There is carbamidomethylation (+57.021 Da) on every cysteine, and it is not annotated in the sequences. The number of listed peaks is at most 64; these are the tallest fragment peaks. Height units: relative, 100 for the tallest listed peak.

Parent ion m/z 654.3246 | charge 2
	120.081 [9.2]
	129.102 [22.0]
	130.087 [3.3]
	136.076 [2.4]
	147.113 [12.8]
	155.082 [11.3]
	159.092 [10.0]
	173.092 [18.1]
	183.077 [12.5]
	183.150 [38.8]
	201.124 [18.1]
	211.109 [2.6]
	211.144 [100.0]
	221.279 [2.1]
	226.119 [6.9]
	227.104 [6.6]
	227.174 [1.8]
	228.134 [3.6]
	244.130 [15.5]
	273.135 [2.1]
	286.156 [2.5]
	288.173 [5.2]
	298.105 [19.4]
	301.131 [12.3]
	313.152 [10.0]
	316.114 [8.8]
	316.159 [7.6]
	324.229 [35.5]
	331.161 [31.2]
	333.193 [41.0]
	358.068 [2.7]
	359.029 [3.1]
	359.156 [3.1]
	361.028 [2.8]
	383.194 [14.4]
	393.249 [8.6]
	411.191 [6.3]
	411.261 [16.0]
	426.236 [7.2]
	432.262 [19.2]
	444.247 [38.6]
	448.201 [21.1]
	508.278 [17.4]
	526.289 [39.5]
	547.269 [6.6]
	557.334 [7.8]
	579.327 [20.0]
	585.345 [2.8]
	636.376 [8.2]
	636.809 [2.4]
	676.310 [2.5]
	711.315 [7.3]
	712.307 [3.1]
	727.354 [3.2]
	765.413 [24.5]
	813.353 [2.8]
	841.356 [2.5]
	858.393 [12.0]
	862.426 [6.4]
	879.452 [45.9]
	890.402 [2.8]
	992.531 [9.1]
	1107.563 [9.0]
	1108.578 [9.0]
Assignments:
  147.113 y1 +K
  333.193 y2 +W
  432.262 y3 +V
  579.327 y4 +F
  765.413 y5 +W
  879.452 y6 +N
  992.531 y7 +I
  1107.563 y8 +D
  316.114 b3 +EAD
  129.102 y1-H2O
  130.087 y1-NH3
  862.426 y6-NH3
  183.077 b2-H2O
  298.105 b3-H2O
  411.191 b4-H2O
  711.315 b6-H2O
  173.092 a2
  448.201 NWF internal
  547.269 NWFV internal
  120.081 immonium F
  159.092 immonium W
Top hit: EADINWFVWK
Confidence: 99%
Chemical formula: C64H86N14O16; Error: +0.0 ppm; Intensity explained: 39%; Observed mass: 1306.635 Da; Stretches of unproven order: E1-A2

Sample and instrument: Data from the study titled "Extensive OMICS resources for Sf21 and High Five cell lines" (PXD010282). Species in the dataset: Spodoptera frugiperda and Trichoplusia ni. Experimental condition: strain: High Five; material: cells; extract: tryptic peptides, high pH reversed-phase prefractionated; method: MaxQuant Andromeda peak list, HCD FTMS. The proteins underwent trypsin digestion. Multiply charged fragments may be listed at their singly charged m/z, since the data were charge-deconvoluted.